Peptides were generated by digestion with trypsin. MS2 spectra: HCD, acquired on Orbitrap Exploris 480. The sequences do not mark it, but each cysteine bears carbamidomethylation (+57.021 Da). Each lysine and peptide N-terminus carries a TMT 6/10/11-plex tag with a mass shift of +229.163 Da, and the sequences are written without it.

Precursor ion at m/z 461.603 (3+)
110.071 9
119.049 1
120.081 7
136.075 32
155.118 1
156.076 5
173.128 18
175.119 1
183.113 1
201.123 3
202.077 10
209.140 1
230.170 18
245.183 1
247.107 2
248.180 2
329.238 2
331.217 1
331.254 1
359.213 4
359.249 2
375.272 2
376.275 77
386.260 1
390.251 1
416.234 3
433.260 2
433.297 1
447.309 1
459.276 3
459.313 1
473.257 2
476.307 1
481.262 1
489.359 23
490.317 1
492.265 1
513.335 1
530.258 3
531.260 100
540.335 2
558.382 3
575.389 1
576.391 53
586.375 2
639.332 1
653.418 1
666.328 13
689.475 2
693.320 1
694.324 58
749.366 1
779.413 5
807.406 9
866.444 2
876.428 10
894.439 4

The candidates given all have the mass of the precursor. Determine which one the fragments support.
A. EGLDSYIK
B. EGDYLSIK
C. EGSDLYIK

B
The b and y ion matches total 6 for A, 11 for B and 6 for C.

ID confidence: firm, 99%
Assignments:
| m/z | ion |
|---|---|
| 376.275 | y1 +K |
| 489.359 | y2 +I |
| 245.183 | y2^2 |
| 576.391 | y3 +S |
| 689.475 | y4 +L |
| 359.213 | b1 +E |
| 416.234 | b2 +G |
| 531.260 | b3 +D |
| 694.324 | b4 +Y |
| 807.406 | b5 +L |
| 894.439 | b6 +S |
| 359.249 | y1-NH3 |
| 558.382 | y3-H2O |
| 876.428 | b6-H2O |
| 331.217 | a1 |
| 666.328 | a4 |
| 779.413 | a5 |
| 866.444 | a6 |
| 173.128 | internal-LS-CO |
| 183.113 | internal-LS-H2O |
| 201.123 | internal-LS |
| 136.075 | immonium Y |
| 230.170 | cleaved tag |